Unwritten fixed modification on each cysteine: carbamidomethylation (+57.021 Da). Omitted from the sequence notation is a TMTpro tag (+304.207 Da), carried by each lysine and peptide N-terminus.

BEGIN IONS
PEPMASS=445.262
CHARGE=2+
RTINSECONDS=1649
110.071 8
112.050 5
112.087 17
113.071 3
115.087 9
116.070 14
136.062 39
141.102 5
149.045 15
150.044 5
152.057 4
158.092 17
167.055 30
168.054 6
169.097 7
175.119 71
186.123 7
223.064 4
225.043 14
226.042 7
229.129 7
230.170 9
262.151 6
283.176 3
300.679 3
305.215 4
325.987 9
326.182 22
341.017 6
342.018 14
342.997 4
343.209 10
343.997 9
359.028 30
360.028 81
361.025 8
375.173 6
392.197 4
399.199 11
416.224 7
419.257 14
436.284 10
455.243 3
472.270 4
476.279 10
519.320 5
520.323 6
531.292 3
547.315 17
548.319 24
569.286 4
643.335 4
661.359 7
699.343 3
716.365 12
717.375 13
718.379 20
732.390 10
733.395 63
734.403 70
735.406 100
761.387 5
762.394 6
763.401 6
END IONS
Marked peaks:
* 175.119 = y1
* 343.209 = y3
* 419.257 = b2
* 547.315 = b4
* 158.092 = y1-NH3
* 326.182 = y3-NH3
* 519.320 = a4
* 112.087 = imm. R-NH3
* 305.215 = cleaved tag
Candidate sequences:
1. GGAGAPR (confidence 0.65)
2. GGAGPAR (confidence 0.05)
3. something unlisted (confidence 0.30)
Precursor neutral mass: 888.509 Da

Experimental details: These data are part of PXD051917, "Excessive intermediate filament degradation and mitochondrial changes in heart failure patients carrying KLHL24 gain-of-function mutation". Species sampled: Homo sapiens. The study asks how a gain-of-function mutation in the ubiquitin ligase adaptor KLHL24 causes heart failure. It compares patient-derived induced pluripotent stem cell cardiomyocytes carrying the mutation with gene-repaired isogenic controls by TMT proteomics, and patient left ventricle tissue with control tissue by label-free proteomics. Cleaved with trypsin. Instrument: Orbitrap Exploris 480; fragmentation: HCD.